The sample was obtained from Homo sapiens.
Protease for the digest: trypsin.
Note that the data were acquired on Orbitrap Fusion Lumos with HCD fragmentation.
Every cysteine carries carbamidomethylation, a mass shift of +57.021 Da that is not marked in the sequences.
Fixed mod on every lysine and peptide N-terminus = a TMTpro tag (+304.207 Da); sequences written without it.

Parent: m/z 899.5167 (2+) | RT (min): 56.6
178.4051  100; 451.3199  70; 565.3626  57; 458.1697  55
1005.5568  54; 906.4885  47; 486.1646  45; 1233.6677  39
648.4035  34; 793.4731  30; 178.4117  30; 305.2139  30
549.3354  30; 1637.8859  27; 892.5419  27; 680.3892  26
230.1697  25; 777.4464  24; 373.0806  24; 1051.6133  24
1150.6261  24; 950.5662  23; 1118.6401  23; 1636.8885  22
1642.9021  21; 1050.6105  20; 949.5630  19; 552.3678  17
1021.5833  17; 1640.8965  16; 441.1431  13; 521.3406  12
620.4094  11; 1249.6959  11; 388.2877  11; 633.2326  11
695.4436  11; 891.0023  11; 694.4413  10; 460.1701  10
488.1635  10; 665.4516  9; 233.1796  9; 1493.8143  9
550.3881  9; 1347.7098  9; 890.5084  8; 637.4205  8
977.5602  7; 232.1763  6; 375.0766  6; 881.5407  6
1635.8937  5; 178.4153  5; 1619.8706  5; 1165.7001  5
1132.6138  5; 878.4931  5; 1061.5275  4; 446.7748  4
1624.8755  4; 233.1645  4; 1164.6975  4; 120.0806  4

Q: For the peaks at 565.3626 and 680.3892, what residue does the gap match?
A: Observed difference: 115.0266. Matching residue: aspartate (D). Residue mass: 115.0269.

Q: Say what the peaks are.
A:
120.0806: imm. F
305.2139: whole tag
446.7748: y5^2+
451.3199: y1
521.3406: a2
549.3354: b2
565.3626: y2
620.4094: a3
648.4035: b3
680.3892: y3
777.4464: b4
793.4731: y4
878.4931: a5
890.5084: parent-18^2+
891.0023: parent-17^2+
892.5419: y5
906.4885: b5
977.5602: a6
1005.5568: b6
1021.5833: y6
1118.6401: b7
1132.6138: y7-18
1150.6261: y7
1233.6677: b8
1249.6959: y8
1347.7098: b9

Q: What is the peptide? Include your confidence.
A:
  PFVEEVIDNK, 0.99

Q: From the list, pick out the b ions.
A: b2, b3, b4, b5, b6, b7, b8 and b9.

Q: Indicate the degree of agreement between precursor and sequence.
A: We calculate m/z 899.5157, so the error is +1.1 ppm.

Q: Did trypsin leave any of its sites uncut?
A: Zero.

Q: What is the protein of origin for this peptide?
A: Glomulin (GLMN, Q92990), residues 186 to 195.